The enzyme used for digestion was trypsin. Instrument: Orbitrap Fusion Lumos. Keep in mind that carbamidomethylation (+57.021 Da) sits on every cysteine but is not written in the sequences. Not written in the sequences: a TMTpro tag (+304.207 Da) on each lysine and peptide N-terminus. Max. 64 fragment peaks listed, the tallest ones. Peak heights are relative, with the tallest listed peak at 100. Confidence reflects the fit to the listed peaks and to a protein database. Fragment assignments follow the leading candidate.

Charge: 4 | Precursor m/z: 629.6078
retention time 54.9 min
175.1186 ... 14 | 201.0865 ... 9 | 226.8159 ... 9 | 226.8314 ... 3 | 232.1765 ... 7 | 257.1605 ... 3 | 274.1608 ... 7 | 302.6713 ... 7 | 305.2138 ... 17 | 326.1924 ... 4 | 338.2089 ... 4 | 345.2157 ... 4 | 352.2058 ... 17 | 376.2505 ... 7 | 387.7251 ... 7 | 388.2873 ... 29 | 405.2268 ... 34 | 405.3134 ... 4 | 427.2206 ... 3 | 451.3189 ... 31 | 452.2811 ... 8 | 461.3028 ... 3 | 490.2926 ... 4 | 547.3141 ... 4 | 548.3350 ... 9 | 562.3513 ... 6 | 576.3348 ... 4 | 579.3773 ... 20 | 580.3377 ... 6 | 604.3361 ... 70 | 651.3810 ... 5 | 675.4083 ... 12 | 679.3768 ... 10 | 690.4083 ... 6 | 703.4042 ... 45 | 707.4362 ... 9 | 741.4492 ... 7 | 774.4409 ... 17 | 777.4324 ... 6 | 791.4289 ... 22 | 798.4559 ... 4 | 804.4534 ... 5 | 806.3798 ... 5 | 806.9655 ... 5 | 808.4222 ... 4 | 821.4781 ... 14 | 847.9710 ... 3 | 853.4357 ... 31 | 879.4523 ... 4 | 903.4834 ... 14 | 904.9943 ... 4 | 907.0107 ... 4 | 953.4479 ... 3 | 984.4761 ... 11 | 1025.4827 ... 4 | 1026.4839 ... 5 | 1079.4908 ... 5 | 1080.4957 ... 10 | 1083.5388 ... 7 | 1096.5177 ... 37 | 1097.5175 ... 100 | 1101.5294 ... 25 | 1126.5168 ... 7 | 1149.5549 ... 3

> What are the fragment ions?
451.3189 y1 +K | 579.3773 y2 +Q | 707.4362 y3 +Q | 821.4781 y4 +N | 741.4492 y7^2 +DKI | 806.9655 y8^2 +M | 907.0107 y10^2 +AE | 376.2505 b1 +A | 490.2926 b2 +N | 547.3141 b3 +G | 604.3361 b4 +G | 703.4042 b5 +V | 774.4409 b6 +A | 903.4834 b7 +E | 1149.5549 b9 +MD | 791.4289 b10^2 +K | 847.9710 b11^2 +I | 904.9943 b12^2 +N | 562.3513 y2-NH3 | 690.4083 y3-NH3 | 804.4534 y4-NH3 | 798.4559 y8-NH3^2 | 675.4083 a5 | 679.3768 int(MDK) | 808.4222 int(EMDK) | 305.2138 tag ion

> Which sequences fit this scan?
#1 ANGGVAEMDKINQQK | 0.99
Further peaks fit a co-eluting peptide: FQASDMVR, charge 2, m/z 629.33; its peaks: 175.1186 y1 | 405.2268 y3 | 580.3377 b2 | 651.3810 b3 | 806.3798 y7 | 853.4357 b5 | 984.4761 b6 | 1083.5388 b7